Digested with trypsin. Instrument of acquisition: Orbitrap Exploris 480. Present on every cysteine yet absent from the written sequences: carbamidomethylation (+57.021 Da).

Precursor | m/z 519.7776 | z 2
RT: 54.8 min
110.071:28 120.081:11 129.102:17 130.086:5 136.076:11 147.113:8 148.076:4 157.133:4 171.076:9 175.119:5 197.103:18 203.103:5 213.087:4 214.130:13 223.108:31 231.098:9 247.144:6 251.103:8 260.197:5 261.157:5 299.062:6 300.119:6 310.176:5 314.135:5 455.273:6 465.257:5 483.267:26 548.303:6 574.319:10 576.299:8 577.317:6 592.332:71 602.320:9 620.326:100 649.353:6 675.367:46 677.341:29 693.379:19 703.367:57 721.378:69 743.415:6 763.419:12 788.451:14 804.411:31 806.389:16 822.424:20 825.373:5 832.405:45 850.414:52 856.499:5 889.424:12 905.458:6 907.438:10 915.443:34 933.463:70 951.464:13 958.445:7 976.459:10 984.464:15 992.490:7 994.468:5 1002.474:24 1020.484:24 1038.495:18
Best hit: SYLTELANK, probability 90%
Modifications: none | Elemental formula: C46H75N11O16 | Precursor mass error: +1.3 ppm | Observed mass: 1037.541 Da
Peak labels:
y_1-H2O	129.102
y_1-NH3	130.086
imm. Y	136.076
y_1	147.113
a_2	223.108
b_2	251.103
y_2	261.157
y_5	574.319
y_6	675.367
y_7	788.451